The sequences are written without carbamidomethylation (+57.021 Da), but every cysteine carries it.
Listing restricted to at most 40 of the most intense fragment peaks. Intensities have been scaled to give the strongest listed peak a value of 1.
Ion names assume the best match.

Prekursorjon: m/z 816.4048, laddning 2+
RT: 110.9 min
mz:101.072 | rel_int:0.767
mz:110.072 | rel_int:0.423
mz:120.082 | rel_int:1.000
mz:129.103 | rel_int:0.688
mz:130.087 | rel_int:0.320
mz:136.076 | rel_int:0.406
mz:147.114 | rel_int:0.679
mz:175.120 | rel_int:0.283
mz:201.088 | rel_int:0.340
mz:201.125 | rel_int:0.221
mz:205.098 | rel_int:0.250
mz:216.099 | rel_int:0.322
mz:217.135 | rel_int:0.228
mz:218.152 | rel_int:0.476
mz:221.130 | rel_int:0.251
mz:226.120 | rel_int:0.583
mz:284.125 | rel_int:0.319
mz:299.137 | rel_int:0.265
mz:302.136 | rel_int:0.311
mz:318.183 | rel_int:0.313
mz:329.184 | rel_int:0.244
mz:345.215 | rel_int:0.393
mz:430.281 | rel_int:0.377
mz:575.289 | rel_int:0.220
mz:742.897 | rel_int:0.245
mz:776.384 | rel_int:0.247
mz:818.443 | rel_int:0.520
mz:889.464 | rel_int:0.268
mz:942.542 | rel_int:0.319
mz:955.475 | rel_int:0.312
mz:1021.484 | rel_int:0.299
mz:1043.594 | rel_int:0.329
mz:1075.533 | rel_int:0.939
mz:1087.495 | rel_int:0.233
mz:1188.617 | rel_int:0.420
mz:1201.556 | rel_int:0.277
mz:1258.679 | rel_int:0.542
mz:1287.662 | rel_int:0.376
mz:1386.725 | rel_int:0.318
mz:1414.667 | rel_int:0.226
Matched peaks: 147.114 = y1 +K; 218.152 = y2 +A; 1201.556 = y11; 205.098 = b2 +FG; 318.183 = b3 +L; 1087.495 = b10; 1414.667 = b13 +VVE; 129.103 = y1-H2O; 130.087 = y1-NH3; 201.125 = y2-NH3; 329.184 = y3-H2O; 120.082 = imm F; 136.076 = imm Y
Candidates, best first:
- FGLLNDAYNGVVEAK plus a sodium ion in place of a proton (+21.982 Da), site not determined - 0.40
Precursor neutral mass: 1630.795 Da

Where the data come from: The sample comes from Candida albicans. Sample details: material: isolated mitochondria; extract: FASP trypsin digest. Protease: trypsin. Which instrument and fragmentation? LTQ Orbitrap Elite and HCD.